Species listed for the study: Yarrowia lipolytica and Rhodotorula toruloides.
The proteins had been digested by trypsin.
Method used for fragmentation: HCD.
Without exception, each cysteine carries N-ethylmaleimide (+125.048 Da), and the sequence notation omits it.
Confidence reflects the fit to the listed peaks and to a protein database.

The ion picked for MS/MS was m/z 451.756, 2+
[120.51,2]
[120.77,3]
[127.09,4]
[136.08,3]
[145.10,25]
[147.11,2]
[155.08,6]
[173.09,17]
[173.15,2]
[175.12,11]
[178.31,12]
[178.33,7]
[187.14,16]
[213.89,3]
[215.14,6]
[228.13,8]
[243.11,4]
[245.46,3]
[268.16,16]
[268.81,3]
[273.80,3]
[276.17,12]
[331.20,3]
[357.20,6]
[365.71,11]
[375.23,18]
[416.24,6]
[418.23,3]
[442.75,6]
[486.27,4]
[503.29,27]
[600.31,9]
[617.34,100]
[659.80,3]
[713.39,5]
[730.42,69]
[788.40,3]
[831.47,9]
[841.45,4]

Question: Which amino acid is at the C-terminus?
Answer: R (arginine).

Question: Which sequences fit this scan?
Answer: ATLNQVTR
Posterior probability: 99%

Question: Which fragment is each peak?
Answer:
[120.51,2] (n/a)
[120.77,3] (n/a)
[127.09,4] (n/a)
[136.08,3] (n/a)
[145.10,25] (a2)
[147.11,2] (n/a)
[155.08,6] (b2-H2O)
[173.09,17] (b2)
[173.15,2] (n/a)
[175.12,11] (y1)
[178.31,12] (n/a)
[178.33,7] (n/a)
[187.14,16] (TL-CO internal)
[213.89,3] (n/a)
[215.14,6] (TL internal)
[228.13,8] (LN internal)
[243.11,4] (NQ internal)
[245.46,3] (n/a)
[268.16,16] (b3-H2O)
[268.81,3] (n/a)
[273.80,3] (n/a)
[276.17,12] (y2)
[331.20,3] (n/a)
[357.20,6] (y6-NH3++)
[365.71,11] (y6++)
[375.23,18] (y3)
[416.24,6] (y7++)
[418.23,3] (n/a)
[442.75,6] (parent-H2O++)
[486.27,4] (y4-NH3)
[503.29,27] (y4)
[600.31,9] (y5-NH3)
[617.34,100] (y5)
[659.80,3] (n/a)
[713.39,5] (y6-NH3)
[730.42,69] (y6)
[788.40,3] (n/a)
[831.47,9] (y7)
[841.45,4] (n/a)

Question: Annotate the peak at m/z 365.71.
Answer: At m/z 365.71 the ion is y6++, which denotes the last 6 residues (LNQVTR), charge 2+.

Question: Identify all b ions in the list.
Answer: b2.

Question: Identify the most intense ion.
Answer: m/z 617.34: y5, the last 5 residues (NQVTR), charge 1+.